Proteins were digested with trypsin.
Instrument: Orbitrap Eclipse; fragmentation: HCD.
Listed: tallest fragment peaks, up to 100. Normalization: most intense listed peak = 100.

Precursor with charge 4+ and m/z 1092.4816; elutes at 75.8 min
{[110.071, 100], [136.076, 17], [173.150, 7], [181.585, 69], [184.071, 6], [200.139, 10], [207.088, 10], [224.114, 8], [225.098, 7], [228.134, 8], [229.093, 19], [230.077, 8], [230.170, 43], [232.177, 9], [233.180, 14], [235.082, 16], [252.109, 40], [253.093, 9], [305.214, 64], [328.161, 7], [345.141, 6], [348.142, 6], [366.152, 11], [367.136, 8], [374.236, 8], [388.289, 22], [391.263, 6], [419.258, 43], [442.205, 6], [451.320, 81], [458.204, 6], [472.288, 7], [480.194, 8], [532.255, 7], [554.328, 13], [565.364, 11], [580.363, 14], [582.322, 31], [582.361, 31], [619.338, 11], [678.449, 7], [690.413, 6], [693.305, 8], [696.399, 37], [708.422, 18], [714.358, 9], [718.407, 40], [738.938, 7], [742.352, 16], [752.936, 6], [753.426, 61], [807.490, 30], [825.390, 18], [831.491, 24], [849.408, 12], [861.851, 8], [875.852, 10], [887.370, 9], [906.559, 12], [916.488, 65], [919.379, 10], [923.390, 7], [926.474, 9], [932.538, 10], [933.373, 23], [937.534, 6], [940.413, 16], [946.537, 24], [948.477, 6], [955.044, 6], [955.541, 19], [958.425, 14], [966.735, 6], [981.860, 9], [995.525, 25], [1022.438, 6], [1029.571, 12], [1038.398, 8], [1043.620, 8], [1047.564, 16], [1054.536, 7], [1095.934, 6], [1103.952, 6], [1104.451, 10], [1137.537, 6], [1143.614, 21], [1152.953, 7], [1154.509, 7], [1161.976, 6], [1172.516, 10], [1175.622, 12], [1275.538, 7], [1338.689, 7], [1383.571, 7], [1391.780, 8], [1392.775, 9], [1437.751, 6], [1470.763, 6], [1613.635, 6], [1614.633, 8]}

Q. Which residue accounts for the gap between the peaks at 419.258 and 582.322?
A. The step is 163.064; tyrosine (Y) has residue mass 163.063 and matches it.

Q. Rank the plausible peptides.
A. [TMTpro]-NYC[Carbamidomethyl]T[Phospho]DVDNDDDHNINDNINHNNNVNIYGNMK[TMTpro]
Confidence: 99%
Could also be: nothing close

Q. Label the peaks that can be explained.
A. 110.071 immonium H, 136.076 immonium Y, 200.139 NI-CO internal, 224.114 HN-CO internal, 225.098 DH-CO internal, 228.134 NI internal, 229.093 NN internal, 230.077 DN internal, 252.109 HN internal, 253.093 DH internal, 305.214 intact tag, 328.161 NNV internal, 366.152 NHN internal, 367.136 DHN internal, 391.263 a1, 419.258 b1, 442.205 NNNV internal, 451.320 y1, 480.194 NHNN internal, 554.328 a2, 582.322 b2, 582.361 y2, 696.399 y3, 714.358 a3, 742.352 b3, 753.426 y4, 825.390 b4-H3PO4, 875.852 b12-H3PO4++, 916.488 y5, 940.413 b5-H3PO4, 981.860 b13++, 1029.571 y6, 1038.398 b5, 1103.952 b16-H3PO4++, 1104.451 b16-H3PO4++ isotope, 1143.614 y7, 1154.509 b7-H3PO4, 1383.571 b9-H3PO4, 1470.763 y10, 1613.635 b11-H3PO4, 1614.633 b11-H3PO4 isotope

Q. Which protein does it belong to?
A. Uncharacterized protein (PF3D7_1312800, Q8IEJ4), residues 553 to 583.

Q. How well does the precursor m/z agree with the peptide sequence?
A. Taking 1092.4807 as the calculated m/z, the error equals +0.8 ppm.